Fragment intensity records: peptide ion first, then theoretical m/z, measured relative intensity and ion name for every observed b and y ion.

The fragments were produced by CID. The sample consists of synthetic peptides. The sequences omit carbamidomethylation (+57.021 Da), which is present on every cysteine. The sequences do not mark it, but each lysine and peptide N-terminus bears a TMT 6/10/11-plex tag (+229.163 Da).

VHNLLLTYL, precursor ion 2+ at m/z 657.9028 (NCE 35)
-----
{295.165, 31} y2
{347.216, 62} b4^2
{396.213, 23} y3
{403.758, 100} b5^2
{460.300, 54} b6^2
{466.298, 8} b2
{493.787, 8} y8^2
{509.297, 15} y4
{510.824, 77} b7^2
{580.340, 8} b3
{592.355, 54} b8^2
{622.381, 8} y5
{693.424, 31} b4
{806.509, 62} b5
{919.593, 100} b6
{1020.640, 38} b7
-----

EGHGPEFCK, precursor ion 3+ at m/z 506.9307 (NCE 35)
-----
{268.657, 6} y2^2
{277.150, 11} b3^2
{305.661, 15} b4^2
{342.191, 6} y3^2
{354.187, 12} b5^2
{359.213, 8} b1
{376.276, 60} y1
{406.712, 4} y4^2
{416.234, 6} b2
{418.709, 93} b6^2
{455.239, 61} y5^2
{483.749, 100} y6^2
{492.243, 53} b7^2
{536.306, 84} y2
{552.279, 9} y7^2
{553.293, 95} b3
{572.258, 16} b8^2
{580.790, 5} y8^2
{610.315, 51} b4
{683.375, 89} y3
{812.417, 15} y4
{836.410, 4} b6
{909.470, 4} y5
{966.492, 3} y6
{983.478, 2} b7
-----

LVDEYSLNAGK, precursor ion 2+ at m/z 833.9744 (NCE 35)
-----
{343.254, 56} b1
{376.276, 56} y1
{433.297, 18} y2
{442.323, 26} b2
{491.282, 2} y7^2
{504.334, 13} y3
{555.803, 7} y8^2
{557.350, 100} b3
{618.377, 33} y4
{662.851, 52} y10^2
{686.392, 68} b4
{731.461, 23} y5
{818.493, 43} y6
{849.456, 15} b5
{936.488, 14} b6
{981.557, 29} y7
{1049.572, 8} b7
{1110.599, 80} y8
{1163.615, 12} b8
{1225.626, 29} y9
{1234.652, 10} b9
{1291.673, 29} b10
{1324.695, 63} y10
-----

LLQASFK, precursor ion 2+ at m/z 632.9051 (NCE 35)
-----
{343.254, 69} b1
{376.276, 30} y1
{456.338, 64} b2
{523.344, 27} y2
{584.397, 77} b3
{610.376, 61} y3
{655.434, 35} b4
{681.413, 76} y4
{742.466, 23} b5
{809.472, 66} y5
{889.534, 12} b6
{922.556, 100} y6
-----

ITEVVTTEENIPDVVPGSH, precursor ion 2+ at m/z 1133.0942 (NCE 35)
-----
{343.254, 1} b1
{397.183, 40} y4
{444.302, 1} b2
{496.251, 6} y5
{573.345, 9} b3
{595.320, 3} y6
{672.413, 12} b4
{710.347, 1} y7
{771.481, 18} b5
{807.400, 34} y8
{872.529, 11} b6
{911.447, 3} y17^2
{920.484, 3} y9
{961.971, 2} y18^2
{973.577, 5} b7
{1034.526, 5} y10
{1102.619, 28} b8
{1163.569, 3} y11
{1231.662, 9} b9
{1292.612, 4} y12
{1345.705, 20} b10
{1393.659, 3} y13
{1458.789, 100} b11
{1494.707, 7} y14
{1593.776, 3} y15
{1670.869, 9} b13
{1692.844, 2} y16
{1769.937, 12} b14
{1869.005, 43} b15
{1922.934, 3} y18
-----

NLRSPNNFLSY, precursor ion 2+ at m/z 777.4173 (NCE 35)
-----
{269.113, 2} y2
{344.213, 4} b1
{456.267, 4} b6^2
{457.297, 3} b2
{513.288, 20} b7^2
{586.822, 72} b8^2
{613.398, 8} b3
{643.309, 100} y5
{686.880, 52} b10^2
{700.430, 5} b4
{854.404, 4} y7
{911.526, 4} b6
{941.436, 3} y8
{1025.569, 6} b7
{1097.537, 4} y9
{1172.637, 7} b8
{1210.621, 5} y10
{1285.721, 7} b9
-----